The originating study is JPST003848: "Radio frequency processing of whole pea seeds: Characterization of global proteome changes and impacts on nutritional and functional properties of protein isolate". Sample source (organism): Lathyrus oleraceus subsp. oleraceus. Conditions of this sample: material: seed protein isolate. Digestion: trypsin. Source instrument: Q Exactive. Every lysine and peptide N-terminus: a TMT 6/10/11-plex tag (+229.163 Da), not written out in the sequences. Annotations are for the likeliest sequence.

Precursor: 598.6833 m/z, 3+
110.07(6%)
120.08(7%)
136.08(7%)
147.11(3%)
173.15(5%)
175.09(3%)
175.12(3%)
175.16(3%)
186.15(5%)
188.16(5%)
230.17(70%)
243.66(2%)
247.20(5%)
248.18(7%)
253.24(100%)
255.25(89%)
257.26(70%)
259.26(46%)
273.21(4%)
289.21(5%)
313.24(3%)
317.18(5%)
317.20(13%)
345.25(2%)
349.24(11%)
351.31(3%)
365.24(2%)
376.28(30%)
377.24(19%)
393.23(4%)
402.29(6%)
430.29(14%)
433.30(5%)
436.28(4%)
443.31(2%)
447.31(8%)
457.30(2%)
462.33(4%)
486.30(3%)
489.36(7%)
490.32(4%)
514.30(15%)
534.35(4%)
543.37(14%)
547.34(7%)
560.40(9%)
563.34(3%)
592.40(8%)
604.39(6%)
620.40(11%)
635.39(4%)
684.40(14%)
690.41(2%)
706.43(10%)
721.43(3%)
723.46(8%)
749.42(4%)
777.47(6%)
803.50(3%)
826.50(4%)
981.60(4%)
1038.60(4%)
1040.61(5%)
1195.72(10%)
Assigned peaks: 376.28 (y1); 433.30 (y2); 534.35 (y3); 635.39 (y4); 377.24 (b1); 514.30 (b2); 684.40 (b4); 349.24 (a1); 486.30 (a2); 110.07 (immonium H); 120.08 (immonium F); 230.17 (whole tag)
Proposed peptide: FHLGLTNFTTGK (confident)
Molecular formula: C78[13C]8H134N18[15N]2O21
Calculated monoisotopic mass: 1793.0241 Da
Measured neutral mass: 1793.028 Da
Order not fixed by the main ion series: L3-G4, L5-F8